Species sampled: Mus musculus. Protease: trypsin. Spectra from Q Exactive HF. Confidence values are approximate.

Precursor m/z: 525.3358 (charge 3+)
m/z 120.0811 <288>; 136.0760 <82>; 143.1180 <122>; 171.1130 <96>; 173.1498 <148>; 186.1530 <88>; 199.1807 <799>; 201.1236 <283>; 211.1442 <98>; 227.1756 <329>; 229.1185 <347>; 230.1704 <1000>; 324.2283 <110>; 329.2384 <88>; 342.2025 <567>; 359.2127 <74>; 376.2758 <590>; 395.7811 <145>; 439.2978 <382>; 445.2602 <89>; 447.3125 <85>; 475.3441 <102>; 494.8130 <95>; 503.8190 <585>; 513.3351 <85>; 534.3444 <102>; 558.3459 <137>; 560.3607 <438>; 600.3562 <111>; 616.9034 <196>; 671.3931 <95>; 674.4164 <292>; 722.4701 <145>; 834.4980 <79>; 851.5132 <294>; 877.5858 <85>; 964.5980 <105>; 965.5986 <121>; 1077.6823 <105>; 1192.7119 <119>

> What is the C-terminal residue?
K = lysine.

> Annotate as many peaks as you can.
ion	m/z
y1	376.2758
y3 2+	395.7811
y4	877.5858
y4 2+	439.2978
y5 2+	503.8190
y6 2+	560.3607
y7 2+	616.9034
y8 2+	674.4164
b2	227.1756
b3	342.2025
y5-H2O 2+	494.8130
a2	199.1807
LD-CO internal	201.1236
LD internal	229.1185
tag ion	230.1704

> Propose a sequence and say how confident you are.
ILDLIESGK[+229.1629]K[+229.1629] (prob. 99%)

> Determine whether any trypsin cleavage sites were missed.
The enzyme failed to cut after K9, giving a count of 1.

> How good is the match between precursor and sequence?
Computed m/z 525.3358, giving 0.0 ppm error.